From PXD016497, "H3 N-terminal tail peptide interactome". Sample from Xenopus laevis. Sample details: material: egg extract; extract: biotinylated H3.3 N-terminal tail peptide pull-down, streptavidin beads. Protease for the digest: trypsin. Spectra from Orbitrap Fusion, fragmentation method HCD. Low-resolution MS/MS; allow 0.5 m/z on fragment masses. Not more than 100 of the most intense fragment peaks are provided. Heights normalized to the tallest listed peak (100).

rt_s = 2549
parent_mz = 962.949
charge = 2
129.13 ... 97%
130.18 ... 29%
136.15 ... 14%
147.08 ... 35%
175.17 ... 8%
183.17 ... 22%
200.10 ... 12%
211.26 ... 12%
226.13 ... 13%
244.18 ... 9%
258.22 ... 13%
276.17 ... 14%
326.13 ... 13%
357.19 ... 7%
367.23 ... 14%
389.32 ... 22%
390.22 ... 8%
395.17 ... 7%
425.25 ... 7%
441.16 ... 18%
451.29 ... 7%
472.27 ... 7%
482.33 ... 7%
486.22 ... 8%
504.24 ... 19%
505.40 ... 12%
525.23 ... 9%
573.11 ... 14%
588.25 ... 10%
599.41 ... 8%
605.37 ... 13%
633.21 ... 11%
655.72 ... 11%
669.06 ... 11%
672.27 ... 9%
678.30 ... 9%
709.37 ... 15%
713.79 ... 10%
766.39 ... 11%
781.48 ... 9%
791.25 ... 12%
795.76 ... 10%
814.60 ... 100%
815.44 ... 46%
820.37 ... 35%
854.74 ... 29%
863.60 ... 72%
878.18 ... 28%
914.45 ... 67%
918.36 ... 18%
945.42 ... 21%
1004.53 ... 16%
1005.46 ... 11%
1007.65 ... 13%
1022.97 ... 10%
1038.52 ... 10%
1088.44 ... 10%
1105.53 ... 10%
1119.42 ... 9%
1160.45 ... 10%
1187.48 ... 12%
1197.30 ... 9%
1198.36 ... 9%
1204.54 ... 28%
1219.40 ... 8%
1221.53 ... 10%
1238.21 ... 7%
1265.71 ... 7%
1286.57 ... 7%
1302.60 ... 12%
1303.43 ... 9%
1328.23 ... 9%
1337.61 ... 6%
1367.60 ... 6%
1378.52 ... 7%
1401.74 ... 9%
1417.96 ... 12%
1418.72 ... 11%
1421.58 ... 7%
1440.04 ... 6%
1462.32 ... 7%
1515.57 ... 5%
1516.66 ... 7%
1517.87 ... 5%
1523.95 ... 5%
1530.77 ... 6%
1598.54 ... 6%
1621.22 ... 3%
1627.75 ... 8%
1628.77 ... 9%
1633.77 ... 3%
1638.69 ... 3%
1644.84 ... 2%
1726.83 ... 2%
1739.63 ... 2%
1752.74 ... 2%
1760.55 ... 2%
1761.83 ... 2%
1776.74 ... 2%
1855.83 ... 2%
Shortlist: unidentified
Observed mass: 1923.883 Da